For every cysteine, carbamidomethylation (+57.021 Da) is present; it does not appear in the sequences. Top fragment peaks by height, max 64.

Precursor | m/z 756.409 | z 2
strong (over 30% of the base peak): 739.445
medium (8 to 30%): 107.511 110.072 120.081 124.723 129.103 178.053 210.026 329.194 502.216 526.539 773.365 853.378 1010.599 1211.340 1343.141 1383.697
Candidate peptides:
#1 KEEDSAIPITVPGR - 0.90
Modified residues: none; Elemental formula: C65H110N18O23; Monoisotopic mass: 1510.7991 Da; Matched intensity: 57%; Backbone bonds with an ion: 4 of 13; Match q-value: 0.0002; Protein's organism: Homo sapiens; Measured neutral mass: 1510.803 Da
Peak annotations: y3 = 329.19 | b4 = 502.22 | y7 = 739.45 | b7 = 773.37 | b8-17 = 853.38 | y10 = 1010.60 | y13 = 1383.70

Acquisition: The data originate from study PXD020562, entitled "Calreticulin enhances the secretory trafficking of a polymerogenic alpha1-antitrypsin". Source organism: Homo sapiens. Conditions of this sample: strain: Huh7.5; material: hepatoma cells; treatment: transfected with eYFP-ATZ; extract: GFP-Trap pull-down of eYFP-ATZ. Peptides were generated by digestion with trypsin. Fragmentation method: HCD.